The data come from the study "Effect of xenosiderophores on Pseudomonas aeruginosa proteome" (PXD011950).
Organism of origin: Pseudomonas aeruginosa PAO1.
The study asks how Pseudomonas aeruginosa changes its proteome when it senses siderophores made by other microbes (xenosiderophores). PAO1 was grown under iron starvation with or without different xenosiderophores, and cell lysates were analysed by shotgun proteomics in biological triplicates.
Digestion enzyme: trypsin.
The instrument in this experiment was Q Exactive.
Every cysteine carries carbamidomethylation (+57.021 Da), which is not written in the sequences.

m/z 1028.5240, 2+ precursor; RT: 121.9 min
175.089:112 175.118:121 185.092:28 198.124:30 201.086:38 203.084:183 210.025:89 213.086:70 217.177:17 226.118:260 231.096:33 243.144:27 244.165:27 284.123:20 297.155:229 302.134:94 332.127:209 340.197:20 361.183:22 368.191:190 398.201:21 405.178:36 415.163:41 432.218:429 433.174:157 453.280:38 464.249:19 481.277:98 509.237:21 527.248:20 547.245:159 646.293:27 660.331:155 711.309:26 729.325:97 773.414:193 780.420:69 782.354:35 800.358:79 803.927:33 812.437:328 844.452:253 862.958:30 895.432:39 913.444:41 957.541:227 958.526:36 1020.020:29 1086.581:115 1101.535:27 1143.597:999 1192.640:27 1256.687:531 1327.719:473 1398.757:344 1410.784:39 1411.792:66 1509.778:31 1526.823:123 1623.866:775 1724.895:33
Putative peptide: MAETPQAALGELALLDAGER [99%]
Modifications: none
Formula: C87H146N24O31S
Calculated monoisotopic mass: 2055.0307 Da
Precursor error: +1.4 ppm
Intensity explained: 92%
Backbone bonds with an ion: 17 of 19
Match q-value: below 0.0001
Source protein: Probable non-ribosomal peptide synthetase (PA2402, Q9I179)
Position in protein: 1952-1971
Precursor neutral mass: 2055.033 Da
Fragment matches:
175.089 112 a2+
175.118 121 y1+
185.092 28 n/a
198.124 30 internal PQ-CO
201.086 38 internal AE
203.084 183 b2+
210.025 89 n/a
213.086 70 internal ET-H2O
217.177 17 n/a
226.118 260 internal PQ
231.096 33 internal ET
243.144 27 n/a
244.165 27 n/a
284.123 20 internal AET-H2O
297.155 229 internal PQA
302.134 94 internal AET
332.127 209 b3+
340.197 20 n/a
361.183 22 y3+
368.191 190 internal PQAA
398.201 21 internal TPQA
405.178 36 a4+
415.163 41 b4-H2O+
432.218 429 y4+
433.174 157 b4+
453.280 38 n/a
464.249 19 n/a
481.277 98 internal PQAAL
509.237 21 n/a
527.248 20 n/a
547.245 159 y5+
646.293 27 n/a
660.331 155 y6+
711.309 26 b7-H2O+
729.325 97 b7+
773.414 193 y7+
780.420 69 n/a
782.354 35 b8-H2O+
800.358 79 b8+
803.927 33 y16-NH3++
812.437 328 y16++
844.452 253 y8+
862.958 30 y17++
895.432 39 b9-H2O+
913.444 41 b9+
957.541 227 y9+
958.526 36 n/a
1020.020 29 p-NH3++
1086.581 115 y10+
1101.535 27 n/a
1143.597 999 y11+
1192.640 27 n/a
1256.687 531 y12+
1327.719 473 y13+
1398.757 344 y14+
1410.784 39 n/a
1411.792 66 n/a
1509.778 31 n/a
1526.823 123 y15+
1623.866 775 y16+
1724.895 33 n/a